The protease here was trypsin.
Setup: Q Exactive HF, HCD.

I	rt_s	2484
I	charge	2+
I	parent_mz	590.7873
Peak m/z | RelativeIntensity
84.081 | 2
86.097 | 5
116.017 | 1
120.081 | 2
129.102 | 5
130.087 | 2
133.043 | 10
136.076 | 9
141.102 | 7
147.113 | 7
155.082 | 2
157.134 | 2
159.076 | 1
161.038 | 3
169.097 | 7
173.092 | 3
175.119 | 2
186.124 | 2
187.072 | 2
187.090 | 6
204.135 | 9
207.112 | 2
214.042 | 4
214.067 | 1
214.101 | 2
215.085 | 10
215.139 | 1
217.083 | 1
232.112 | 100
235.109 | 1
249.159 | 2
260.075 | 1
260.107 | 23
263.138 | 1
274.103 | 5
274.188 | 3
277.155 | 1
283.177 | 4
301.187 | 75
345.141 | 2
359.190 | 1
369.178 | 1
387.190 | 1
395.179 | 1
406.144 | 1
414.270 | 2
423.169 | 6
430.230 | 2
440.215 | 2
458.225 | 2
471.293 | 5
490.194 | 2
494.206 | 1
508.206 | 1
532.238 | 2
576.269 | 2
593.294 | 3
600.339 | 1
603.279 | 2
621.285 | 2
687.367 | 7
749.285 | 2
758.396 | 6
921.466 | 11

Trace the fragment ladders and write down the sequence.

With m/z 590.7873 and charge 2+, the precursor has a neutral mass of 1179.560 Da.

y series read C-terminus first; origin at water plus a proton (19.018):
y1 147.113: +128.095 = K
y2 204.135: +57.022 = G
y3 301.187: +97.052 = P
y4 414.270: +113.083 = L/I
y5 471.293: +57.023 = G
y6 600.339: +129.046 = E
y7 687.367: +87.028 = S
y9 921.466: +234.099 = a gap that could be A + Y, or F + S, or H + P
Whole peptide (MH+) minus the last y ion: 259.10 = a gap that could be C(+57.02) + V, or M + Q

For the b series, read from the N-terminus and start from a proton (1.007):
b2 260.107: +259.100 = a gap that could be C(+57.02) + V, or M + Q
b3 423.169: +163.062 = Y
b4 494.206: +71.037 = A

Reading, N- to C-terminus: [259.100]YASEGLPGK (unresolved stretches are given as masses). Mass does not tell L from I, so L stands for either.

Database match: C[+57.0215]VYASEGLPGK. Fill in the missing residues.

C[+57.0215]V accounts for the 259.100 gap (calc. 259.099).
The whole peptide comes to 1179.559 Da, against 1179.560 measured.

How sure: 99%
Labelled peaks: 84.081 [immonium K-NH3], 86.097 [immonium L/I], 129.102 [y1-H2O], 130.087 [y1-NH3], 133.043 [a1], 136.076 [immonium Y], 147.113 [y1], 155.082 [PG internal], 159.076 [AS internal], 186.124 [y2-H2O], 187.072 [EG internal], 204.135 [y2], 207.112 [YA-CO internal], 217.083 [SE internal], 232.112 [a2], 235.109 [YA internal], 260.107 [b2], 263.138 [VY internal], 274.103 [SEG internal], 283.177 [y3-H2O], 301.187 [y3], 345.141 [ASEG internal], 387.190 [SEGL internal], 395.179 [a3], 414.270 [y4], 423.169 [b3], 471.293 [y5], 494.206 [b4], 600.339 [y6], 687.367 [y7], 749.285 [b7-H2O], 921.466 [y9]